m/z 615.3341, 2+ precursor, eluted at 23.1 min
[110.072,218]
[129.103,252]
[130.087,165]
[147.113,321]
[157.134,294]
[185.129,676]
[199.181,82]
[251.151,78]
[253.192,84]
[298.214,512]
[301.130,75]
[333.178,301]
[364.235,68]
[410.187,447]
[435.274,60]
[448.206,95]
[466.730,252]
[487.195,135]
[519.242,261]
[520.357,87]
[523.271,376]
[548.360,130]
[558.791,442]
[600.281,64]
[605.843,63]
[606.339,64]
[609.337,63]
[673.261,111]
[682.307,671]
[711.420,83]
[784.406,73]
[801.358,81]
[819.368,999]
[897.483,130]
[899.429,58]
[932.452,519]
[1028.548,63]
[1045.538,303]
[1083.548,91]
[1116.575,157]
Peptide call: IALLHYADGEK
Confidence: 99%
Mods: none | Precursor error: +6.9 ppm | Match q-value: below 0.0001 | Order not shown by the fragments: G9-E10
Interpreted peaks:
y1 +K	147.113
y3 +GE	333.178
y4 +D	448.206
y5 +A	519.242
y6 +Y	682.307
y7 +H	819.368
y7(2+)	410.187
y8 +L	932.452
y8(2+)	466.730
y9 +L	1045.538
y9(2+)	523.271
y10 +A	1116.575
y10(2+)	558.791
b2 +IA	185.129
b3 +L	298.214
b5 +LH	548.360
b6 +Y	711.420
b8 +AD	897.483
b10 +GE	1083.548
y1-H2O	129.103
y1-NH3	130.087
y7-H2O	801.358
a2	157.134
int LH	251.151
int HY	301.130
int LLH	364.235
int ALLH	435.274
int HYAD	487.195
imm. H	110.072

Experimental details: Sample conditions: material: cells; genotype: wild type; treatment: electron donor: methanol; dose: 20 mM; medium: sulfate basal medium with cobalt and vitamin B12; time: mid-exponential phase. Protease for the digest: trypsin. MS/MS on Orbitrap Exploris 480, fragmentation by HCD.